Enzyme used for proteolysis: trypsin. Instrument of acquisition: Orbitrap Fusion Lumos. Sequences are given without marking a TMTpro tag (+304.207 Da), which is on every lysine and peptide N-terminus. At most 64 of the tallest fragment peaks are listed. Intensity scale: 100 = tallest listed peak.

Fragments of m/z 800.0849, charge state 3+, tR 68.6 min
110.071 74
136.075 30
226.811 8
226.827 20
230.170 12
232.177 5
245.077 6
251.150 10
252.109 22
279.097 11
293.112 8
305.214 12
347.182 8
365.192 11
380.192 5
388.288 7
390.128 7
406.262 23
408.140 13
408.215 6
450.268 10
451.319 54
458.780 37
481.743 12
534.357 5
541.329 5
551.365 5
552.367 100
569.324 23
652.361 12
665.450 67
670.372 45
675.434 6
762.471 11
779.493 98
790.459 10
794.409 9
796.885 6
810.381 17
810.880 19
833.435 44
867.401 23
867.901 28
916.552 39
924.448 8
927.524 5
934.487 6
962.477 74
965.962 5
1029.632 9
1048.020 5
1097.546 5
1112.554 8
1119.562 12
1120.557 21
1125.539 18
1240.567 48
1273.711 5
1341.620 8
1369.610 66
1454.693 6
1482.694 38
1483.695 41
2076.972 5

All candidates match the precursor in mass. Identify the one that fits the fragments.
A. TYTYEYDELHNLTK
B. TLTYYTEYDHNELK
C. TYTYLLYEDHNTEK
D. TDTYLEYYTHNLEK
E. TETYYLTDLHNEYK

TYTYEYDELHNLTK, listed as A. Matched b and y ion counts: 19 for A, 3 for B, 5 for C, 3 for D and 3 for E.

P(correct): 0.99
Fragment annotation: 110.071 = imm(H), 136.075 = imm(Y), 245.077 = int DE, 251.150 = int LH, 252.109 = int HN, 279.097 = int YD, 293.112 = int YE, 305.214 = intact tag, 365.192 = int LHN, 380.192 = int ELH, 390.128 = int EYD-H2O, 406.262 = b1, 408.140 = int EYD, 450.268 = y5-NH3++, 451.319 = y1, 458.780 = y5++, 534.357 = y2-H2O, 541.329 = a2, 552.367 = y2, 569.324 = b2, 652.361 = b3-H2O, 665.450 = y3, 670.372 = b3, 762.471 = y4-NH3, 779.493 = y4, 794.409 = prec-NH3+++, 810.381 = b10++, 810.880 = b10++ M+1, 833.435 = b4, 867.401 = b11++, 867.901 = b11++ M+1, 916.552 = y5, 934.487 = a5, 962.477 = b5, 965.962 = b13-NH3++, 1029.632 = y6, 1097.546 = a6, 1125.539 = b6, 1240.567 = b7, 1273.711 = y8, 1341.620 = a8, 1369.610 = b8, 1454.693 = a9, 1482.694 = b9, 1483.695 = b9 M+1